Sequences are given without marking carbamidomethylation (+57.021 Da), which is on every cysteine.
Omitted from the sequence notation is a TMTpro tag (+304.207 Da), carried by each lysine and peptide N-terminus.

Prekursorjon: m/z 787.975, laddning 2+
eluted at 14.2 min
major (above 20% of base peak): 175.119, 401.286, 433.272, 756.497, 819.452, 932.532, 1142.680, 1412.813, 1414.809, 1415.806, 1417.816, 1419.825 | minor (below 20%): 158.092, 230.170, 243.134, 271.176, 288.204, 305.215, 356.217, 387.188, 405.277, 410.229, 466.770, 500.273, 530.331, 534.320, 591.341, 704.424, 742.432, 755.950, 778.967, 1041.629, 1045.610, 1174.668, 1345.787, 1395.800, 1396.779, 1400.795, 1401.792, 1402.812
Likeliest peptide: QTGLDLLEILR
Match probability: 99%
Formula: C64[13C]7H124N16[15N]2O21
Calculated mass: 1573.9364 Da
Bond coverage: 10 of 10
Protein match: 2',3'-cyclic-nucleotide 3'-phosphodiesterase (CNP, P09543)
Observed mass: 1573.935 Da
What each peak is:
175.119 y(1)
288.204 y(2)
401.286 y(3)
530.331 y(4)
756.497 y(6)
1041.629 y(9)
1142.680 y(10)
433.272 b(1)
534.320 b(2)
591.341 b(3)
704.424 b(4)
819.452 b(5)
932.532 b(6)
1045.610 b(7)
1174.668 b(8)
158.092 y(1)-NH3
271.176 y(2)-NH3
405.277 a(1)
778.967 p-H2O²⁺
243.134 internal LE
356.217 internal LLE
387.188 internal TGLD
305.215 tag ion

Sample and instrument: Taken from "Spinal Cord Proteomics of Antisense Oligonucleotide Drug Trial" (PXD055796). The sample under study is from Homo sapiens. Sample conditions: run type: fraction series; material: spinal cord tissue; extract: high-pH reversed-phase peptide fraction; fraction: 06. The peptides come from proteins digested with trypsin. Acquired on Orbitrap Astral with HCD.